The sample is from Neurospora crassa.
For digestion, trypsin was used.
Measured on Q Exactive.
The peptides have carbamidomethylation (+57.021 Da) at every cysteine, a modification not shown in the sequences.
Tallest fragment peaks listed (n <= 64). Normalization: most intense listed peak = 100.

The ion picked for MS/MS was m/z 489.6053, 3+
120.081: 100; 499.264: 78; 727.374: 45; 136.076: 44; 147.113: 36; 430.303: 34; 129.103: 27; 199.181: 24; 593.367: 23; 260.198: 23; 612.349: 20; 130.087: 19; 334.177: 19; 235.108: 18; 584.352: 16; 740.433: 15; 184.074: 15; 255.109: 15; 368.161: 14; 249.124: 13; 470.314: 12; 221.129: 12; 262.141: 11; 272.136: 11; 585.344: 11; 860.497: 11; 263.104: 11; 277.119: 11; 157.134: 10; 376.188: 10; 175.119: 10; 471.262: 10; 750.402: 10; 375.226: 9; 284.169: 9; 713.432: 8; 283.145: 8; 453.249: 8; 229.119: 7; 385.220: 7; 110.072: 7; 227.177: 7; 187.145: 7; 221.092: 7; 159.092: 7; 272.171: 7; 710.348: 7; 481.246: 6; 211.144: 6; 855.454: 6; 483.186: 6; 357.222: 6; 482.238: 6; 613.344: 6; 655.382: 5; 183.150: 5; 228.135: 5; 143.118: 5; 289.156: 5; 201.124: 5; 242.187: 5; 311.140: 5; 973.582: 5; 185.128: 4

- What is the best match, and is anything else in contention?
  DRLNLDFYGLIK 99%

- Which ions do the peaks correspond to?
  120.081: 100 F immonium; 499.264: 78 b4; 727.374: 45 b6; 136.076: 44 Y immonium; 147.113: 36 y1; 430.303: 34 y4; 129.103: 27 y1-18; 199.181: 24 int(LI-28); 593.367: 23 y5; 260.198: 23 y2; 612.349: 20 b5; 130.087: 19 y1-17; 334.177: 19 int(YGL); 235.108: 18 int(DF-28); 584.352: 16 a5; 740.433: 15 y6; 184.074: 15 unassigned; 255.109: 15 b2-17; 368.161: 14 int(FYG); 249.124: 13 unassigned; 470.314: 12 unassigned; 221.129: 12 unassigned; 262.141: 11 unassigned; 272.136: 11 b2; 585.344: 11 unassigned; 860.497: 11 unassigned; 263.104: 11 int(DF); 277.119: 11 unassigned; 157.134: 10 unassigned; 376.188: 10 int(LDF); 175.119: 10 unassigned; 471.262: 10 unassigned; 750.402: 10 unassigned; 375.226: 9 unassigned; 284.169: 9 unassigned; 713.432: 8 unassigned; 283.145: 8 int(FY-28); 453.249: 8 unassigned; 229.119: 7 int(LD); 385.220: 7 b3; 110.072: 7 unassigned; 227.177: 7 int(LI); 187.145: 7 y3^2; 221.092: 7 int(YG); 159.092: 7 unassigned; 272.171: 7 unassigned; 710.348: 7 b6-17; 481.246: 6 int(FYGL); 211.144: 6 unassigned; 855.454: 6 unassigned; 483.186: 6 int(DFYG); 357.222: 6 a3; 482.238: 6 b4-17; 613.344: 6 unassigned; 655.382: 5 unassigned; 183.150: 5 unassigned; 228.135: 5 int(LN); 143.118: 5 unassigned; 289.156: 5 unassigned; 201.124: 5 int(LD-28); 242.187: 5 y2-18; 311.140: 5 int(FY); 973.582: 5 unassigned; 185.128: 4 unassigned

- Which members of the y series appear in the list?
  y1, y2, y3, y4, y5 and y6.

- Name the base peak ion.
  The ion at m/z 120.081 is F immonium, corresponding to the immonium ion of phenylalanine.